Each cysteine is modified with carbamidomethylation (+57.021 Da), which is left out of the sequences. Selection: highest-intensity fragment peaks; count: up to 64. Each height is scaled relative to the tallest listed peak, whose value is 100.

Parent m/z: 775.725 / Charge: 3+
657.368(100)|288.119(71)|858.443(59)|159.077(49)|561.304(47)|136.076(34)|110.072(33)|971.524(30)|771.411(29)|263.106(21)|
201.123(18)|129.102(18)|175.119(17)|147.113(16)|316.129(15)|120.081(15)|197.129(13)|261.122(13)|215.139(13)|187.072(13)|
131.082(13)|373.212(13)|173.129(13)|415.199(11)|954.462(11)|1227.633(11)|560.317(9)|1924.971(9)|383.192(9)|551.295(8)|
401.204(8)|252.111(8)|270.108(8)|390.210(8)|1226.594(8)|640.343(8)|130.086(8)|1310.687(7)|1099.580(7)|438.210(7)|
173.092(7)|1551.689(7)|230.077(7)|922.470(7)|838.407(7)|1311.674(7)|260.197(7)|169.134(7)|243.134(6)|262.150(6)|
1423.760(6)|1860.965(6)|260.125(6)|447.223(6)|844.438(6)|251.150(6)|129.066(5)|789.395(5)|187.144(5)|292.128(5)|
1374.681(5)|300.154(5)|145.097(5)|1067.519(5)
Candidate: TGEITAQHLM(+15.99)QQLSNPGLQSR 99%
Modifications: oxidation on M10
Elemental formula: C96H161N31O34S
Calculated monoisotopic mass: 2324.1543 Da
Precursor neutral mass: 2324.153 Da
Stretches of unproven order: T1-G2, T5-H8, G17-L18
Assignments:
110.072 H immonium
131.082 a2
145.097 internal TA-CO
159.077 b2
173.092 internal TA
173.129 internal LS-CO
175.119 y1
187.072 internal GE
187.144 internal IT-CO
197.129 internal IT-H2O
201.123 internal LS
215.139 internal IT
243.134 internal EI
251.150 internal HL
260.125 a3
262.150 y2
270.108 b3-H2O
288.119 b3
300.154 internal GEI
383.192 b4-H2O
390.210 y3
401.204 b4
438.210 internal TAQH
560.317 y5
640.343 y6-NH3
657.368 y6
771.411 y7
838.407 b8
858.443 y8
971.524 y9
1067.519 b20-NH3²⁺
1099.580 y10
1226.594 b11
1227.633 y11
1310.687 y12-CH4SO
1374.681 y12
1423.760 y13-CH4SO
1860.965 y17-CH4SO
1924.971 y17

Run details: The study's record names Spodoptera frugiperda and Trichoplusia ni. Recorded for this sample: strain: Sf21; material: cells; extract: tryptic peptides, high pH reversed-phase prefractionated; method: MaxQuant Andromeda peak list, HCD FTMS. Enzymatic digestion was performed using trypsin. Peaks come from MaxQuant's processed lists, in which most multiply charged fragments are given as 1+.